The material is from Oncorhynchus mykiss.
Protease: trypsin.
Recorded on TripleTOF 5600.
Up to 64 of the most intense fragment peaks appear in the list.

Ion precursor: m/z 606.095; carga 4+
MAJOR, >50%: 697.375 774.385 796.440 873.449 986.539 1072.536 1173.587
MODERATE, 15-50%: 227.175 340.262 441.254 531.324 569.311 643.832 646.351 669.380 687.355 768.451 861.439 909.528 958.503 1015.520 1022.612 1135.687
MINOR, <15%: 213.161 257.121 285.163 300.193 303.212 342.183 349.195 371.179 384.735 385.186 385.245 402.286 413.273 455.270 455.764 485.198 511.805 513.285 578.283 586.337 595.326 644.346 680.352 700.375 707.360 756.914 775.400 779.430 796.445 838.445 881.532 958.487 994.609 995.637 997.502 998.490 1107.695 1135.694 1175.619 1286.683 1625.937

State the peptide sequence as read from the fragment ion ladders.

Precursor m/z 606.095 at 4+ works out to 2420.351 Da neutral mass.

y series, C-terminal residue first, counted from water plus a proton (19.018):
y2 303.212: +284.194 = a gap (could be K + R, in either order)
y3 402.286: +99.074 = V
y4 531.324: +129.038 = E
y5 646.351: +115.027 = D
y7 861.439: +215.088 = a gap (could be N + T, or Q + S, in either order)
y8 958.503: +97.064 = P
y9 1015.520: +57.017 = G
y10 1072.536: +57.016 = G
y11 1173.587: +101.051 = T
y12 1286.683: +113.096 = L/I
y ion 1625.937: +339.254 = residues left unassigned
Last y ion to whole peptide (MH+): 795.42 = residues left unassigned

We read the b series from the N-terminus, starting from a proton (1.007):
b2 285.163: +284.156 = a gap (could be Q + R, in either order)
b3 342.183: +57.020 = G
b4 441.254: +99.071 = V
b5 569.311: +128.057 = Q
b6 697.375: +128.064 = Q
b7 796.440: +99.065 = V
b8 909.528: +113.088 = L/I
b9 1022.612: +113.084 = L/I
b10 1135.694: +113.082 = L/I

Together the steps give {284.156}GVQQVLLLLTGGP{215.088}DEV{284.194}, with each open stretch written as its mass. Mass does not tell L from I, so L stands for either.

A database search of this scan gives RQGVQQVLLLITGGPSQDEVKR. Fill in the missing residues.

The gap of 284.156 is RQ, calculated 284.160.
The gap of 215.088 is SQ, calculated 215.091.
The gap of 284.194 is KR, calculated 284.196.
Total: 2420.350 Da calculated, 2420.351 Da from the precursor.

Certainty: confident
Interpreted peaks: 1173.587 -> y11; 1072.536 -> y10; 697.375 -> b6; 796.440 -> b7; 227.175 -> LL internal; 1022.612 -> b9; 1015.520 -> y9; 909.528 -> b8; 441.254 -> b4; 861.439 -> y7; 768.451 -> a7; 958.503 -> y8; 646.351 -> y5; 569.311 -> b5; 531.324 -> y4; 643.832 -> y12^2; 669.380 -> a6; 998.490 -> y9-NH3; 700.375 -> y13^2; 1286.683 -> y12; 455.270 -> b8^2; 756.914 -> y14^2; 511.805 -> b9^2; 881.532 -> a8; 1625.937 -> y15; 1135.694 -> b10; 213.161 -> VL internal; 997.502 -> y9-H2O; 994.609 -> a9; 285.163 -> b2; 303.212 -> y2; 385.245 -> LITG internal; 578.283 -> y11-H2O^2; 680.352 -> b6-NH3; 402.286 -> y3; 779.430 -> b7-NH3; 342.183 -> b3; 349.195 -> b6^2; 1107.695 -> a10